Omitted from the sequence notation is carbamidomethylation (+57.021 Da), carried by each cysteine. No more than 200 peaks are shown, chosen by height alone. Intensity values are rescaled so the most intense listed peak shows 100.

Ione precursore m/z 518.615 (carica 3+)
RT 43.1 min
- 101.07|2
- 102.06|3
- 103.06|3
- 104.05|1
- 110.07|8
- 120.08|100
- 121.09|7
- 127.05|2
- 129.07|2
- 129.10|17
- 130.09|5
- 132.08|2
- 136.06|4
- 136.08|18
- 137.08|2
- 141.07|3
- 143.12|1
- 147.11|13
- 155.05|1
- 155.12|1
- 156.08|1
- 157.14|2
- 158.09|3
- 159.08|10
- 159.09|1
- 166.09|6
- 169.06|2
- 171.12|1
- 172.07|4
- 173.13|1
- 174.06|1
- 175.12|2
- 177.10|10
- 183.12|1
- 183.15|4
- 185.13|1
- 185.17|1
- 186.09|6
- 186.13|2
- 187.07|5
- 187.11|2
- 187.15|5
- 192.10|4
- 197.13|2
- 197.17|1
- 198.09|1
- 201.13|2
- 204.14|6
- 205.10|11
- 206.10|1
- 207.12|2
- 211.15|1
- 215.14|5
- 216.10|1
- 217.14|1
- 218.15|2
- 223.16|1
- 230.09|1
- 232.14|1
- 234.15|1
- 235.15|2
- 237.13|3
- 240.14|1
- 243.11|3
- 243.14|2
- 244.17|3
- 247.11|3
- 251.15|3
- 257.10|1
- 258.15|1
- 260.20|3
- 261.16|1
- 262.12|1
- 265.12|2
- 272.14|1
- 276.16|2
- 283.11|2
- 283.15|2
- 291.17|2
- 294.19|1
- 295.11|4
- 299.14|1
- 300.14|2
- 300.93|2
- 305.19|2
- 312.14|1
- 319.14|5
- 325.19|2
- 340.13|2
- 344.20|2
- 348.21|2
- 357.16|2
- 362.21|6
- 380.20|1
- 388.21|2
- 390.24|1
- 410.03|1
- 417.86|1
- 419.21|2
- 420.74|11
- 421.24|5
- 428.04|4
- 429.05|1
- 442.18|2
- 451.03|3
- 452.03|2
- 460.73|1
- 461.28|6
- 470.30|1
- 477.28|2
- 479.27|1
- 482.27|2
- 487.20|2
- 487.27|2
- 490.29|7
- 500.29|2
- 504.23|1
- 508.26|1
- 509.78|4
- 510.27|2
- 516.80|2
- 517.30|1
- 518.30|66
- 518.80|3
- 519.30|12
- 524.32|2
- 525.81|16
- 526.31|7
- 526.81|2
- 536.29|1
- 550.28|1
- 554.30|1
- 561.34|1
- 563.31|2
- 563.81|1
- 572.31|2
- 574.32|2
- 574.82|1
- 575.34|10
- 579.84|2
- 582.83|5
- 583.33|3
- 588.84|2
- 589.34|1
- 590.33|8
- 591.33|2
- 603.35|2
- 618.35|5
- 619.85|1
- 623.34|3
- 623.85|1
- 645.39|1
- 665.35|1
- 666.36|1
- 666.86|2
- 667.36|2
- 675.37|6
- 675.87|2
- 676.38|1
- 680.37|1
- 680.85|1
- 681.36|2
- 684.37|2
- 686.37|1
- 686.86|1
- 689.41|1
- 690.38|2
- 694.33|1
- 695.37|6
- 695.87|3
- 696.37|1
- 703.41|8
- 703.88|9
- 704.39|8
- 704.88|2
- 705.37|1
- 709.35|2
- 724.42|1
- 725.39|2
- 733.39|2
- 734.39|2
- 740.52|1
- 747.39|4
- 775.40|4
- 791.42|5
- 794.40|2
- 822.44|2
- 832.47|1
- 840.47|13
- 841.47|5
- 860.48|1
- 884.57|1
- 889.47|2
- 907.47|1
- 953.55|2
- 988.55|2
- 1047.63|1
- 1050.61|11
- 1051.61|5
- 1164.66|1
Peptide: FGNANPIHIEVGTGK 0.99
Chemical formula: C69H108N20O21
Monoisotopic mass: 1552.7998 Da
Intensity explained: 56%
Backbone bonds with an ion: 14 of 14
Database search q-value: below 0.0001
Organism: Carnobacterium divergens
Fragment matches: 147.11 y(1) +K | 204.14 y(2) +G | 305.19 y(3) +T | 362.21 y(4) +G | 461.28 y(5) +V | 590.33 y(6) +E | 703.41 y(7) +I | 840.47 y(8) +H | 420.74 y(8)++ | 953.55 y(9) +I | 477.28 y(9)++ | 1050.61 y(10) +P | 525.81 y(10)++ | 1164.66 y(11) +N | 582.83 y(11)++ | 618.35 y(12)++ +A | 675.37 y(13)++ +N | 703.88 y(14)++ +G | 205.10 b(2) +FG | 319.14 b(3) +N | 504.23 b(5) +AN | 129.10 y(1)-H2O | 130.09 y(1)-NH3 | 186.13 y(2)-H2O | 187.11 y(2)-NH3 | 344.20 y(4)-H2O | 572.31 y(6)-H2O | 516.80 y(10)-H2O++ | 574.32 y(11)-NH3++ | 666.36 y(13)-H2O++ | 666.86 y(13)-NH3++ | 695.37 y(14)-NH3++ | 487.20 b(5)-NH3 | 177.10 a(2) | 141.07 internal-GT-H2O | 158.09 internal-NA-CO | 159.08 internal-GT | 172.07 internal-GN | 183.15 internal-PI-CO | 186.09 internal-NA | 198.09 internal-GTG-H2O | 211.15 internal-PI | 215.14 internal-IE-CO | 216.10 internal-GTG | 223.16 internal-IH-CO | 240.14 internal-VGT-H2O | 243.11 internal-GNA | 243.14 internal-IE | 251.15 internal-IH | 258.15 internal-VGT | 325.19 internal-NPI | 348.21 internal-PIH | 357.16 internal-GNAN | 380.20 internal-HIE | 479.27 internal-HIEV | 689.41 internal-PIHIEV | 102.06 imm E | 110.07 imm H | 120.08 imm F | 121.09 imm F iso1 | 206.10 b(2) iso1 | 517.30 y(10)-H2O++ iso1 | 526.31 y(10)++ iso1 | 526.81 y(10)++ iso2 | 574.82 y(11)-NH3++ iso1 | 583.33 y(11)++ iso1 | 591.33 y(6) iso1 | 667.36 y(13)-NH3++ iso1 | 675.87 y(13)++ iso1 | 676.38 y(13)++ iso2 | 695.87 y(14)-NH3++ iso1 | 696.37 y(14)-NH3++ iso2 | 704.39 y(14)++ iso1 | 704.88 y(14)++ iso2 | 841.47 y(8) iso1 | 1051.61 y(10) iso1
Probably mixed in: DAELHQIGEDSVLK (3+, m/z 518.61): 187.07 b(2) | 260.20 y(2) | 690.38 y(6) | 747.39 y(7) | 860.48 y(8) | 988.55 y(9)

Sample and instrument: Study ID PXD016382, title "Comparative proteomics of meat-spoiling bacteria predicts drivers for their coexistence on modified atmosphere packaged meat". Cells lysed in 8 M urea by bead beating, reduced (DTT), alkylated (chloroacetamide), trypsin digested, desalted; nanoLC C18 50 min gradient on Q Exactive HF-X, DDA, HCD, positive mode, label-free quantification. Sample conditions: material: bacterial cells; medium: meat simulation medium; time: exponential growth phase. Proteins were cut into peptides with trypsin. These are HCD spectra acquired on Q Exactive HF-X.